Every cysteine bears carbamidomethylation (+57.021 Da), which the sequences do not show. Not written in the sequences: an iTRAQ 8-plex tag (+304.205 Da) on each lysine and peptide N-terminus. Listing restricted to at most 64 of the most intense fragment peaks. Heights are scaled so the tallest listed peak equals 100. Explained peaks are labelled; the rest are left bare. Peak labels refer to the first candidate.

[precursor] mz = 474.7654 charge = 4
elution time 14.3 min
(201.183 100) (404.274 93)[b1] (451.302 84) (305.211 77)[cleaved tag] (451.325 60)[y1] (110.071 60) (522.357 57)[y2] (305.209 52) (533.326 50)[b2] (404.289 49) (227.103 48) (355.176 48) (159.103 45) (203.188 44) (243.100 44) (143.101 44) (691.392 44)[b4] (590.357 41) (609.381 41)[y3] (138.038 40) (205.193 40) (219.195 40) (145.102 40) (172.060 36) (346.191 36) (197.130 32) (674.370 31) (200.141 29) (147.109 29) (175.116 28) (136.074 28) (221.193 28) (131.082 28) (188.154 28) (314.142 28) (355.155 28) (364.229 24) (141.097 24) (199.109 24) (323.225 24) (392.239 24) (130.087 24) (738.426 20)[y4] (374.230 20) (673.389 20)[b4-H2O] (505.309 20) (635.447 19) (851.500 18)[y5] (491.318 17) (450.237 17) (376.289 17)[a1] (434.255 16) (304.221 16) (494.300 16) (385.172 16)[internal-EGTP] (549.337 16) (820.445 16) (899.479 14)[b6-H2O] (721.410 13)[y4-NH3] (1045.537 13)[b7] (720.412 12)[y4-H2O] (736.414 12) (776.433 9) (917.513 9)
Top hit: VEGTPEQIESAK
Conf.: 99%
Mods: only the fixed ones | Calculated mass: 1895.0461 Da | Precursor mass error: -7.2 ppm | Share of listed intensity explained: 27% | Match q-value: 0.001 | Observed mass: 1895.032 Da | Order not shown by the fragments: G3-T4, P5-Q7

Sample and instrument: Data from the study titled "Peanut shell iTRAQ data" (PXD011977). The sample is from Arachis hypogaea. The sample: run type: fraction series; material: shell; extract: high-pH reversed-phase peptide fraction; itraq channels: mixed treatment conditions. The peptides come from proteins digested with trypsin. Instrument: TripleTOF 5600.